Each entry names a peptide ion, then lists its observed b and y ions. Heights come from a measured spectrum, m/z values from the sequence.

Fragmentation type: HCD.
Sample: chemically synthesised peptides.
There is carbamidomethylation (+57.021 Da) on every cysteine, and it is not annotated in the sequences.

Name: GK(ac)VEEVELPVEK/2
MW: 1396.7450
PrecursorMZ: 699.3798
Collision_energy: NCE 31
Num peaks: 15
147.11 3 y1
228.13 100 b2
276.16 9 y2
327.20 24 b3
375.22 2 y3
456.25 5 b4
472.28 88 y4
585.36 19 y5
684.36 2 b6
714.40 18 y6
813.47 19 y7
926.48 1 b8
942.51 20 y8
1071.56 47 y9
1170.63 38 y10

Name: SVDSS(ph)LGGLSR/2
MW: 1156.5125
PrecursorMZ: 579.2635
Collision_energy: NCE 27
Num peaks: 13
175.12 13 y1
187.11 69 b2
262.15 14 y2
302.13 38 b3
375.24 5 y3
389.17 5 b4
432.26 15 y4
486.21 11 y9++
489.28 89 y5
602.36 25 y6
769.36 17 y7
856.39 35 y8
971.42 100 y9

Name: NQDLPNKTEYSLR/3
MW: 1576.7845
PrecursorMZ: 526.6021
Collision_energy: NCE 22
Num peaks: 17
243.11 27 b2
269.65 3 y4++
358.14 12 b3
375.24 6 y3
384.70 3 y6++
448.75 2 y7++
456.23 2 b8++
471.22 8 b4
505.77 3 y8++
520.75 4 b9++
538.30 22 y4
554.29 86 y9++
610.84 28 y10++
667.34 7 y5
668.35 100 y11++
732.38 4 y12++
768.39 6 y6

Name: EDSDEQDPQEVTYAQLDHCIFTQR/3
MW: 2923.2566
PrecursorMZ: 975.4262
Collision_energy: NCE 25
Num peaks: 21
245.08 2 b2
332.11 5 b3
447.14 2 b4
576.18 5 b5
659.32 1 y10++
694.84 2 y11++
704.24 2 b6
776.37 4 y12++
819.26 7 b7
826.90 14 y13++
876.43 6 y14++
940.95 7 y15++
961.47 2 y7
1004.98 1 y16++
1053.51 100 y17++
1076.49 1 y8
1111.02 54 y18++
1175.05 21 y19++
1239.57 5 y20++
1297.08 5 y21++
1340.60 2 y22++

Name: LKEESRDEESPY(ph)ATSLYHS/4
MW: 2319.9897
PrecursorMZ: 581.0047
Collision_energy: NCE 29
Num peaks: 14
242.19 8 b2
243.11 41 y2
406.17 41 y3
519.26 42 y4
558.76 21 b9++
559.73 38 y9++
602.28 100 b10++
606.29 92 y5
650.80 72 b11++
707.34 27 y6
772.32 73 b12++
778.37 28 y7
807.84 46 b13++
1203.55 8 b10

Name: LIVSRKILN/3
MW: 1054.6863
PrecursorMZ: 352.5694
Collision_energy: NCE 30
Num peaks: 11
133.06 89 y1
227.18 17 b2
246.14 25 y2
349.24 34 b6++
365.73 15 y6++
415.27 100 y7++
471.81 54 y8++
697.47 62 b6
730.46 43 y6
810.56 15 b7
829.53 21 y7